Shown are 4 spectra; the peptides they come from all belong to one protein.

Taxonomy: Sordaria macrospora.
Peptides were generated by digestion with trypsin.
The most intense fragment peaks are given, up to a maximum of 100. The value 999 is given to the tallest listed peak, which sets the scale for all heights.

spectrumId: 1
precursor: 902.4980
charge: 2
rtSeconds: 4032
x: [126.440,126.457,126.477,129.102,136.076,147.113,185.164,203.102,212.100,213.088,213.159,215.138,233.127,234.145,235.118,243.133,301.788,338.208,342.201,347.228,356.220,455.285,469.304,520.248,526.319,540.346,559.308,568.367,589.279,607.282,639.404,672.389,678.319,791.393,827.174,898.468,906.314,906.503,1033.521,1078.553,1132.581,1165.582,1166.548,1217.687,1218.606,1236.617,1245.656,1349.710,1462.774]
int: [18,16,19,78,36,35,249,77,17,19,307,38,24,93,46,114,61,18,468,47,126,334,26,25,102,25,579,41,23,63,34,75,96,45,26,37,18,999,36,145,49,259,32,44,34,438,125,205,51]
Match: VIELLASGDPHLPDLSK
ID confidence: high
Other contenders: none
Annotated peaks: [(147.113, "y1"), (234.145, "y2"), (347.228, "y3"), (559.308, "y5"), (672.389, "y6"), (906.503, "y8"), (1078.553, "y10"), (1165.582, "y11"), (1236.617, "y12"), (1349.710, "y13"), (1462.774, "y14"), (213.159, "b2"), (342.201, "b3"), (455.285, "b4"), (568.367, "b5"), (639.404, "b6"), (129.102, "y1-H2O"), (1218.606, "y12-H2O"), (185.164, "a2"), (213.088, "int(DP)"), (215.138, "int(IE-CO)"), (235.118, "int(PH)"), (243.133, "int(IE)"), (338.208, "int(IEL-H2O)"), (356.220, "int(IEL)"), (469.304, "int(IELL)")]

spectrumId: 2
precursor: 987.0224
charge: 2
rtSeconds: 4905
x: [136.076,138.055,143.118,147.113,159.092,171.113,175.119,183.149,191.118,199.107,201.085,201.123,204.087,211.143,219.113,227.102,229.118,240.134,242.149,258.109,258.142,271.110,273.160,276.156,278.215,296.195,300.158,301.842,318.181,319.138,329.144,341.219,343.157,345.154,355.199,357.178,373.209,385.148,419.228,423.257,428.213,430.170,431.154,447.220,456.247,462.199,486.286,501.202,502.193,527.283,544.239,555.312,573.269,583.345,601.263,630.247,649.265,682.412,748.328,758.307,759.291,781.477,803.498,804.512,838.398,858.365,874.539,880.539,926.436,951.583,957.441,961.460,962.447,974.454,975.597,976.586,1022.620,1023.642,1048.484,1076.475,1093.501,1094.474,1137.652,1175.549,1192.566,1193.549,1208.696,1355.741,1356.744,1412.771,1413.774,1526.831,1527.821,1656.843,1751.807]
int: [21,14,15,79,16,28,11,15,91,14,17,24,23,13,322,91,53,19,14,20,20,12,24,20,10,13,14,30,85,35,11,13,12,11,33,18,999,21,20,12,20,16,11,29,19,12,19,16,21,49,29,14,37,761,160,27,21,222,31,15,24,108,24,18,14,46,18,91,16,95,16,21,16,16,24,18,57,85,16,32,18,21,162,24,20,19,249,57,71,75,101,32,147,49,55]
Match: FAVENGFADAAVVVPIPEK
ID confidence: high
Other contenders: none
Annotated peaks: [(147.113, "y1"), (276.156, "y2"), (373.209, "y3"), (486.286, "y4"), (583.345, "y5"), (682.412, "y6"), (781.477, "y7"), (880.539, "y8"), (951.583, "y9"), (1022.620, "y10"), (1137.652, "y11"), (1208.696, "y12"), (1355.741, "y13"), (1412.771, "y14"), (1526.831, "y15"), (219.113, "b2"), (318.181, "b3"), (447.220, "b4"), (1093.501, "b11"), (1192.566, "b12"), (258.142, "y2-H2O"), (355.199, "y3-H2O"), (544.239, "b5-NH3"), (601.263, "b6-NH3"), (748.328, "b7-NH3"), (1076.475, "b11-NH3"), (1175.549, "b12-NH3"), (191.118, "a2"), (419.228, "a4"), (143.118, "int(AV-CO)"), (171.113, "int(AV)"), (183.149, "int(PI-CO)"), (199.107, "int(PE-CO)"), (201.123, "int(VE-CO)"), (211.143, "int(PI)"), (227.102, "int(PE)"), (229.118, "int(VE)"), (242.149, "int(AAV)"), (258.109, "int(ADA)"), (296.195, "int(VVP)"), (300.158, "int(AVE)"), (319.138, "int(NGF)"), (329.144, "int(ADAA)"), (341.219, "int(AAVV)"), (357.178, "int(DAAV)"), (1356.744, "y13 13C"), (1413.774, "y14 13C")]

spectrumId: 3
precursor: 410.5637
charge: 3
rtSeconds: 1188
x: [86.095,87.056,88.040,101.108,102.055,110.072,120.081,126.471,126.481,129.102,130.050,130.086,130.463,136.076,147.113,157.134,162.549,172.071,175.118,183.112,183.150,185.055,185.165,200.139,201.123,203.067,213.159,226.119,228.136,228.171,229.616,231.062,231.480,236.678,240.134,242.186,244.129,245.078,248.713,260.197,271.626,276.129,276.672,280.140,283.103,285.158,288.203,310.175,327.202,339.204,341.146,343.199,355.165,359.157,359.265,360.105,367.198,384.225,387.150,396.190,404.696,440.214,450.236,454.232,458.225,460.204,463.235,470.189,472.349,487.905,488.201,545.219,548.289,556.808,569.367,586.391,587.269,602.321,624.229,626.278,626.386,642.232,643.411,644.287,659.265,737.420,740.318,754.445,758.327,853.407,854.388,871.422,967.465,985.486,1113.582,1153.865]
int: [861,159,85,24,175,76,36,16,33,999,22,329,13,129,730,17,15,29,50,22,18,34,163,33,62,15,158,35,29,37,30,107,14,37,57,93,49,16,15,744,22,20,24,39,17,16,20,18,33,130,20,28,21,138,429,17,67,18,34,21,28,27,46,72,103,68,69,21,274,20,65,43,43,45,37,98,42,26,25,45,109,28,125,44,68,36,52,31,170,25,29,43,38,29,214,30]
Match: VKDDEGNLVLK
ID confidence: high
Other contenders: none
Annotated peaks: [(147.113, "y1"), (260.197, "y2"), (359.265, "y3"), (472.349, "y4"), (236.678, "y4++"), (586.391, "y5"), (643.411, "y6"), (228.171, "b2"), (343.199, "b3"), (458.225, "b4"), (229.616, "b4++"), (587.269, "b5"), (644.287, "b6"), (758.327, "b7"), (871.422, "b8"), (129.102, "y1-H2O"), (130.086, "y1-NH3"), (242.186, "y2-H2O"), (569.367, "y5-NH3"), (626.386, "y6-NH3"), (754.445, "y7-H2O"), (985.486, "y9-NH3"), (1113.582, "y10-NH3"), (556.808, "y10-H2O++"), (440.214, "b4-H2O"), (626.278, "b6-H2O"), (740.318, "b7-H2O"), (853.407, "b8-H2O"), (854.388, "b8-NH3"), (172.071, "int(GN)"), (185.165, "int(LV-CO)"), (200.139, "int(NL-CO)"), (203.067, "int(DD-CO)"), (213.159, "int(LV)"), (228.136, "int(NL)"), (231.062, "int(DD)"), (244.129, "int(KD)"), (245.078, "int(DE)"), (285.158, "int(GNL)"), (327.202, "int(NLV)"), (359.157, "int(KDD)"), (360.105, "int(DDE)"), (384.225, "int(GNLV)"), (488.201, "int(KDDE)"), (86.095, "imm L/I"), (87.056, "imm N"), (88.040, "imm D"), (101.108, "imm K"), (102.055, "imm E")]

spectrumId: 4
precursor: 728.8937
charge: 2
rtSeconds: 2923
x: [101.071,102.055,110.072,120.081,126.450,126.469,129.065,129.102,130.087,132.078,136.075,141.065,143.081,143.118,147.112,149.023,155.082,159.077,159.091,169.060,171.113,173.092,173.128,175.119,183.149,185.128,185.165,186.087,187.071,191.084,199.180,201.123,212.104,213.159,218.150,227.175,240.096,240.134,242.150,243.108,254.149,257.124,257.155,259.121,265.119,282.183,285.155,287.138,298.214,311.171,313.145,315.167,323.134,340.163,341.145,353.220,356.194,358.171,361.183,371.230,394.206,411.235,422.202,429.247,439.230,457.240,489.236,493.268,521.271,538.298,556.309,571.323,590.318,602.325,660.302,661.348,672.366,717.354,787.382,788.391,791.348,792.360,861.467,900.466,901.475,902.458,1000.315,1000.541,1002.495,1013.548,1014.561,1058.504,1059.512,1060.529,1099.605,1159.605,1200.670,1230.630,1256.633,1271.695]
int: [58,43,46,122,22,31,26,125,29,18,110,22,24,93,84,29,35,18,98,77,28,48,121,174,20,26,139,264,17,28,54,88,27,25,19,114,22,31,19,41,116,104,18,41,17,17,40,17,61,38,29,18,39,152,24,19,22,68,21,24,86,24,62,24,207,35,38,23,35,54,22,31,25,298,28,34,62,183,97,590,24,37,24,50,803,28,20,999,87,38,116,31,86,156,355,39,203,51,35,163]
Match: GQATVVIADIQADR
ID confidence: high
Other contenders: none
Annotated peaks: [(175.119, "y1"), (361.183, "y3"), (489.236, "y4"), (602.325, "y5"), (717.354, "y6"), (788.391, "y7"), (901.475, "y8"), (1000.541, "y9"), (1099.605, "y10"), (1271.695, "y12"), (186.087, "b2"), (257.124, "b3"), (358.171, "b4"), (457.240, "b5"), (556.309, "b6"), (169.060, "b2-NH3"), (240.096, "b3-NH3"), (340.163, "b4-H2O"), (341.145, "b4-NH3"), (439.230, "b5-H2O"), (538.298, "b6-H2O"), (429.247, "a5"), (155.082, "int(AT-H2O)"), (159.077, "int(AD-CO)"), (173.092, "int(AT)"), (173.128, "int(TV-CO)"), (185.128, "int(IA)"), (185.165, "int(VI-CO)"), (187.071, "int(AD)"), (201.123, "int(TV)"), (213.159, "int(VI)"), (242.150, "int(IQ)"), (371.230, "int(ATVV)"), (101.071, "imm Q")]

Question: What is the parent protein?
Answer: Enoyl reductase (ER) domain-containing protein (SMACR_06812, A0A8S8ZI93).

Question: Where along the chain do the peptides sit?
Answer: GQATVVIADIQADR (218-231), FAVENGFADAAVVVPIPEK (234-252), VIELLASGDPHLPDLSK (353-369), VKDDEGNLVLK (391-401).

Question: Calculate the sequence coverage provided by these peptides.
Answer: Together they cover 61 out of 406 residues (15%).